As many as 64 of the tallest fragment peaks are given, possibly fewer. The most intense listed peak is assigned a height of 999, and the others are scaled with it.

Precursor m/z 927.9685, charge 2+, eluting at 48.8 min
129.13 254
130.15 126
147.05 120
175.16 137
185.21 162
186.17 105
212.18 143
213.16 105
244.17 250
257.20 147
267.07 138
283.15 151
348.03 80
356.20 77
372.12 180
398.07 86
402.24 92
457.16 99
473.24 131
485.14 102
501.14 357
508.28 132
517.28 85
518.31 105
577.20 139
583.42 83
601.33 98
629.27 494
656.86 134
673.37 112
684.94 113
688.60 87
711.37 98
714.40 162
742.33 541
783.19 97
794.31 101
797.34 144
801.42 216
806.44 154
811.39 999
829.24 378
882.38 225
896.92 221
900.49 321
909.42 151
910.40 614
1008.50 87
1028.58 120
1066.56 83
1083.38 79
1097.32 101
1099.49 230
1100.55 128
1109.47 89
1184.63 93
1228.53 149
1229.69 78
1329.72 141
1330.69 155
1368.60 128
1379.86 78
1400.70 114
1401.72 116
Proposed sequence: ENPNATEAQVQSLALNR - very high, 99%
PTMs: none; Chemical formula: C76H127N25O29; Mass error: -0.4 ppm; Explained intensity: 24%; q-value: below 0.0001; Neutral mass: 1853.922 Da
Ions assigned:
* 175.16 = y1
* 244.17 = b2
* 402.24 = y3
* 473.24 = y4
* 508.28 = b5-H2O
* 673.37 = y6
* 801.42 = y7
* 806.44 = y15++
* 900.49 = y8
* 1028.58 = y9
* 1099.49 = y10
* 1100.55 = y10 iso1
* 1228.53 = y11
* 1229.69 = y11 iso1
* 1329.72 = y12
* 1400.70 = y13
* 1401.72 = y13 iso1

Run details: Taxon: Xenopus laevis. Sample details: material: egg extract; extract: biotinylated H3.3 N-terminal tail peptide pull-down, streptavidin beads. Digestion was done with trypsin. For these measurements the instrument was Orbitrap Fusion and fragmentation was done by HCD. Fragment m/z values are accurate only to about 0.5.